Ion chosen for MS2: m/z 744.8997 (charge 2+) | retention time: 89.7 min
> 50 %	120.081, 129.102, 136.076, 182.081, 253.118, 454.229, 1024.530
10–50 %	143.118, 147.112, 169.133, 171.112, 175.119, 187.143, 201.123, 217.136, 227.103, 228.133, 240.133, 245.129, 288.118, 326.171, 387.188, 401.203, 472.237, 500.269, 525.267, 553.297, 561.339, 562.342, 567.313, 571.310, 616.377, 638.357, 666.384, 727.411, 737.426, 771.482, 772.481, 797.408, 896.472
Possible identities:
1. VSAEIAPEVQIVAY [0.99]
Modifications: none; Formula: C68H109N15O22; Mass error: -1.6 ppm; Intensity explained: 48%; Bonds covered: 8 of 13; Precursor neutral mass: 1487.785 Da; Termini: one end was not made by the enzyme; Order not fixed by the main ion series: V1-E4, P7-E8, I11-V12
Peak identities: immonium Y (136.076); int. PEVQ (454.229); y1 (182.081); y2 (253.118); b10 (1024.530); b6 (571.310); int. PEVQI (567.313); b8 (797.408); b4 (387.188); b9 (896.472); int. PEV (326.171); int. PEVQIV (666.384); int. SAE (288.118); b3-H2O (240.133); b5 (500.269); b6-H2O (553.297); int. SAEI (401.203)

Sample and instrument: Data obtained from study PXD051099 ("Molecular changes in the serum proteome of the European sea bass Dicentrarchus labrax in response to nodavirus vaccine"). Source organism: Dicentrarchus labrax. Recorded for this sample: material: blood serum. The peptides result from digestion with trypsin. Instrument | Orbitrap Exploris 480.